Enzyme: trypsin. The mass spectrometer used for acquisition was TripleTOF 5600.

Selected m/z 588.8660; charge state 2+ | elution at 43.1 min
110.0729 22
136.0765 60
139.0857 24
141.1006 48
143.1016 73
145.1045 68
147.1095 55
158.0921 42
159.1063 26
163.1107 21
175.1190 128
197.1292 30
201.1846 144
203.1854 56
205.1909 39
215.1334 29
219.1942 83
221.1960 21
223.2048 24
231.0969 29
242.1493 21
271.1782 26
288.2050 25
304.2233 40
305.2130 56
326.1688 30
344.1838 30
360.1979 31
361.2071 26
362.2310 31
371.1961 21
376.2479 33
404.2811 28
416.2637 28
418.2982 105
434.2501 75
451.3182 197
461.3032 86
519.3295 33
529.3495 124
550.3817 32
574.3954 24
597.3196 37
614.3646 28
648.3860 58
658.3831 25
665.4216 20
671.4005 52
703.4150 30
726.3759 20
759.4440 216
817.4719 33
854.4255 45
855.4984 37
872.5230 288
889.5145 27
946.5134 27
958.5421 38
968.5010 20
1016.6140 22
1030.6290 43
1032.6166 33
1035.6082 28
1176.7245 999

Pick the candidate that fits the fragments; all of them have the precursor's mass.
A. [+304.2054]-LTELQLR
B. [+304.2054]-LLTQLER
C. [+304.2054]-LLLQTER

The answer is [+304.2054]-LTELQLR, option A. The b and y ions that match come to 9 for A, 3 for B and 3 for C.

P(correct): 0.98
Assignments:
ion	m/z
y1-NH3	158.0921
y1	175.1190
y2-NH3	271.1782
y2	288.2050
cleaved tag	305.2130
y3	416.2637
b1	418.2982
y4	529.3495
b3	648.3860
y5	658.3831
y6	759.4440
b5	889.5145
prec	1176.7245